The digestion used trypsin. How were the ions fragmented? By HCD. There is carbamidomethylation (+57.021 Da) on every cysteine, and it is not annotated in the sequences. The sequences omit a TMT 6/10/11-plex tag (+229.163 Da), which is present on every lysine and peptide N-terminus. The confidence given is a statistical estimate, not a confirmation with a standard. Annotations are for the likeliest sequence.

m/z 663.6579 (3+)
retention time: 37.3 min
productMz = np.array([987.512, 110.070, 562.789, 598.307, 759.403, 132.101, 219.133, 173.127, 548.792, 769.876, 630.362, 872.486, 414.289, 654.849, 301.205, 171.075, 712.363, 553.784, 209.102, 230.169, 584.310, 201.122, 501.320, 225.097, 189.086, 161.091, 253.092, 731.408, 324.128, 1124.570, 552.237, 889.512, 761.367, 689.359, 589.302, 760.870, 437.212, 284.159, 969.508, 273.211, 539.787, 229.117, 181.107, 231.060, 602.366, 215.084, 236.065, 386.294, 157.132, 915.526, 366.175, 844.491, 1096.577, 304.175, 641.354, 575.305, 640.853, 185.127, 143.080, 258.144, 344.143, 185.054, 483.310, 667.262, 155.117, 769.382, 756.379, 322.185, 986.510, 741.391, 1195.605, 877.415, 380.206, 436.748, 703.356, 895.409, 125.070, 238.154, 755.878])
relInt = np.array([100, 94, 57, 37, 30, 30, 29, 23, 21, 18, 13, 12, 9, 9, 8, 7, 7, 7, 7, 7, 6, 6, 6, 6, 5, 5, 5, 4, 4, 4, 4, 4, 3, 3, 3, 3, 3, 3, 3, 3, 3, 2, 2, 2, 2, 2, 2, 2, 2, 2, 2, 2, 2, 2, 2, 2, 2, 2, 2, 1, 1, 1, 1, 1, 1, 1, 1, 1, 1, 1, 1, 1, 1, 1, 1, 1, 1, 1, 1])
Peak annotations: 132.10 -> y1 | 219.13 -> y2 | 301.21 -> b1 | 414.29 -> b2 | 501.32 -> b3 | 630.36 -> b4 | 759.40 -> b5 | 872.49 -> b6 | 987.51 -> b7 | 1124.57 -> b8 | 562.79 -> b8^2+ | 1195.61 -> b9 | 598.31 -> b9^2+ | 654.85 -> b10^2+ | 712.36 -> b11^2+ | 769.88 -> b12^2+ | 201.12 -> y2-H2O | 483.31 -> b3-H2O | 741.39 -> b5-H2O | 969.51 -> b7-H2O | 553.78 -> b8-H2O^2+ | 589.30 -> b9-H2O^2+ | 703.36 -> b11-H2O^2+ | 760.87 -> b12-H2O^2+ | 761.37 -> b12-NH3^2+ | 273.21 -> a1 | 386.29 -> a2 | 602.37 -> a4 | 731.41 -> a5 | 844.49 -> a6 | 1096.58 -> a8 | 157.13 -> int. AL-CO | 161.09 -> int. TS-CO | 171.08 -> int. TS-H2O | 181.11 -> int. HA-CO | 185.13 -> int. AL | 189.09 -> int. TS | 209.10 -> int. HA | 225.10 -> int. DH-CO | 229.12 -> int. LD | 231.06 -> int. N[Deamidated]D | 253.09 -> int. DH | 322.19 -> int. HAL | 324.13 -> int. DHA | 344.14 -> int. LN[Deamidated]D | 366.18 -> int. LDH | 437.21 -> int. LDHA | 110.07 -> imm. H | 230.17 -> tag ion
Possible sequences:
1. AISEELDHALN[Deamidated]DMTSI, probability 0.98
Modifications: deamidation on N11
Chemical formula: C81[13C]4H138N19[15N]O32S
Matched intensity: 85%
Bond coverage: 14 of 15
Stretches of unproven order: M13-T14